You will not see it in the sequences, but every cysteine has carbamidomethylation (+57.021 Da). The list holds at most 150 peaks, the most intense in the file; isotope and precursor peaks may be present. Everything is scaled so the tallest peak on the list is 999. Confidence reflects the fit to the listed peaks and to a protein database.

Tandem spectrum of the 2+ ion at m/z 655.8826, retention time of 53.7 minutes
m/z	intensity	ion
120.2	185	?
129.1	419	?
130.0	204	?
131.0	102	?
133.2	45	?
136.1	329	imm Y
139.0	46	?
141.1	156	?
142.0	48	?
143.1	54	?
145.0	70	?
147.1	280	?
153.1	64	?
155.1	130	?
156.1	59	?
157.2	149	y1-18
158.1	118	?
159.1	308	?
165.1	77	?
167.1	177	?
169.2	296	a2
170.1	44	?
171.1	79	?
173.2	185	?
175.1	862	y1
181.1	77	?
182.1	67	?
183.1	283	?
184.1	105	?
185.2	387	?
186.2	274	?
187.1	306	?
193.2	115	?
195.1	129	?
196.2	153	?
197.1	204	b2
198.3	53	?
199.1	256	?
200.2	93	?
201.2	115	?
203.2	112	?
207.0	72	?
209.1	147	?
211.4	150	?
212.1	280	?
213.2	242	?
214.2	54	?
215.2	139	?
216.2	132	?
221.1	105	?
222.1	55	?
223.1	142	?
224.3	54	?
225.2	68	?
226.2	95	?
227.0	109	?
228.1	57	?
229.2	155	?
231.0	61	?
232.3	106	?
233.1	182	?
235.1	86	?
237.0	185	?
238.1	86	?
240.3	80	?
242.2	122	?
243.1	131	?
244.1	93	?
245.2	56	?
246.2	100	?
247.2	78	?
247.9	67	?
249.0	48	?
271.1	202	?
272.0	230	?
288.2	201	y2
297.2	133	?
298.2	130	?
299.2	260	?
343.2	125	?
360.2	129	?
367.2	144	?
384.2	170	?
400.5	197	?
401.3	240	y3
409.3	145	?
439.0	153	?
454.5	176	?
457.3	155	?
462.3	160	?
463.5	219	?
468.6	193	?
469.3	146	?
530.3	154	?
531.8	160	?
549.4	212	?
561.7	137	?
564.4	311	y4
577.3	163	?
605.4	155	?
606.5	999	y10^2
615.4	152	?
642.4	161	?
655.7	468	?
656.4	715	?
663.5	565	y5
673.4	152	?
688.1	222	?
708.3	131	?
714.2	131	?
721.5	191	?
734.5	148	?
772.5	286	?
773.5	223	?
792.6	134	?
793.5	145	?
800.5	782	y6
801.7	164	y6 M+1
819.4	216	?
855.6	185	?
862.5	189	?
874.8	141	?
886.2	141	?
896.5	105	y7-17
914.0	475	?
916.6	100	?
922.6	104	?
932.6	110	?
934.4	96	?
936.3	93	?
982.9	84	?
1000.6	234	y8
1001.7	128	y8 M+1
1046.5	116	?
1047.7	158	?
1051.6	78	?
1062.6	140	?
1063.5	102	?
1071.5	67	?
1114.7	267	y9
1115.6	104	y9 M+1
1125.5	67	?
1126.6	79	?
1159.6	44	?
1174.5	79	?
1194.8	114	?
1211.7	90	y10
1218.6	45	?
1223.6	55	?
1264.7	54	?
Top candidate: VPNSLHVYLLR
Est. probability: 0.99
Calculated monoisotopic mass: 1309.7507 Da; Precursor mass error: -0.0 ppm; Source protein: Acyl-CoA thioesterase (MSMEI_3723, I7G3N4); Residues: 56-66; Organism: Mycolicibacterium smegmatis

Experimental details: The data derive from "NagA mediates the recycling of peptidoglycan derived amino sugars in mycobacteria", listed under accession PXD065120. Taxon: Mycolicibacterium smegmatis. Sample details: material: whole cells; medium: Middlebrook 7H9; time: mid-exponential phase (OD600 0.8); genotype: wild type. Peptides were produced with trypsin as the protease. Instrument | Orbitrap Fusion. Fragment tolerance: 0.5 m/z.